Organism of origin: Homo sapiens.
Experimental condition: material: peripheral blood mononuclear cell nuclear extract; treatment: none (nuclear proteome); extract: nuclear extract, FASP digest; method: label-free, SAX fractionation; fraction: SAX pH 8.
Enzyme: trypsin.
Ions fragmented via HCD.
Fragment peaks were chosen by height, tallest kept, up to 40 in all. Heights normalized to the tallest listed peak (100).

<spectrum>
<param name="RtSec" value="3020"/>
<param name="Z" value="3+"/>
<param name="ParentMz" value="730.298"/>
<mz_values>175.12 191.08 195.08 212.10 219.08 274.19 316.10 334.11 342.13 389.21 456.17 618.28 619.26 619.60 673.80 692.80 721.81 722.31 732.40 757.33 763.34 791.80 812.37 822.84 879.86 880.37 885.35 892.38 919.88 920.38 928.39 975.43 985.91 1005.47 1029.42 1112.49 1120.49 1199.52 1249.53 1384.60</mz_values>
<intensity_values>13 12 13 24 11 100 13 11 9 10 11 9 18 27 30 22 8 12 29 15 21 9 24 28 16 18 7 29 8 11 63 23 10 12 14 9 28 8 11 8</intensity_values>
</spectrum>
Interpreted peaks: {"y1": 175.12, "y2": 274.19, "y3": 389.21, "y5": 618.28, "y7": 812.37, "y8": 975.43, "y9": 1112.49, "y10": 1199.52, "y12": 1384.60, "y12(2+)": 692.80, "y13(2+)": 757.33, "y14(2+)": 822.84, "y15(2+)": 879.86, "y16(2+)": 928.39, "y16(3+)": 619.26, "y17(2+)": 985.91, "y18(2+)": 1029.42, "b2": 219.08, "b3": 334.11, "y16-NH3(2+)": 919.88, "b3-H2O": 316.10, "a2": 191.08, "y16(3+) M+1": 619.60, "y15(2+) M+1": 880.37, "y16-NH3(2+) M+1": 920.38}
First choice: MSDPNMEANSHYGHNDDVR
Match confidence: near certain, 99%
Molecular formula: C87H129N29O34S2; Calculated monoisotopic mass: 2187.8698 Da; Backbone bonds with an ion: 15 of 18; From protein: Platelet endothelial cell adhesion molecule (PECAM1, P16284); Taxon: Homo sapiens; Measured neutral mass: 2187.872 Da; Order taken from the database: A8-N9, G13-H14, N15-D16
Probably co-isolated: NPEDLEC[Carbamidomethyl]NENVK, 2+, precursor 730.82. Ions: b2 212.10, b4 456.17, y6 763.34, y7 892.38, y8 1005.47, y9 1120.49, y10 1249.53